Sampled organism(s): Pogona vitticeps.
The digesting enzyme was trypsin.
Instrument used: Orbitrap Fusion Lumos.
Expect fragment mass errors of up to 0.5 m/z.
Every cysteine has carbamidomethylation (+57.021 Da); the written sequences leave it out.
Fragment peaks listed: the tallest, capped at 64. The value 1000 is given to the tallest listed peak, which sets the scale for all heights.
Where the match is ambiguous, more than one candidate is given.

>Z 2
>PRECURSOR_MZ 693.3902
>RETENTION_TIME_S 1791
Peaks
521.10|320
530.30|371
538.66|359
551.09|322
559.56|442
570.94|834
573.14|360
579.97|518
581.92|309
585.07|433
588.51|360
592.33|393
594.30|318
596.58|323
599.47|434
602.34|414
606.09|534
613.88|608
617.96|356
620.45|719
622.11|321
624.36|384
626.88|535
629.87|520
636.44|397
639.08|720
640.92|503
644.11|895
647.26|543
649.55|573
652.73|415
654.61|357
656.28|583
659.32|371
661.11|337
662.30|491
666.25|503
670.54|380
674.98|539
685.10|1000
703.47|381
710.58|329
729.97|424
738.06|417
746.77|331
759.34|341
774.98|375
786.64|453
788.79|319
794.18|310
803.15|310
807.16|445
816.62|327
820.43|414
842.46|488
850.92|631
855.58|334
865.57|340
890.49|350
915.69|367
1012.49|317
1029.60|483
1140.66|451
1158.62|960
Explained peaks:
m/z 786.64: y7
m/z 915.69: y8
m/z 1029.60: y9
m/z 1158.62: y10
m/z 1140.66: b10
Best hit: VKENENLNKAVK
Probability correct: 99%
Next best: n/a
Modifications: none
Theoretical neutral mass: 1384.7674 Da
Mass error: -1.1 ppm
Backbone bonds with an ion: 5 of 11
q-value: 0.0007
Organism: Pogona vitticeps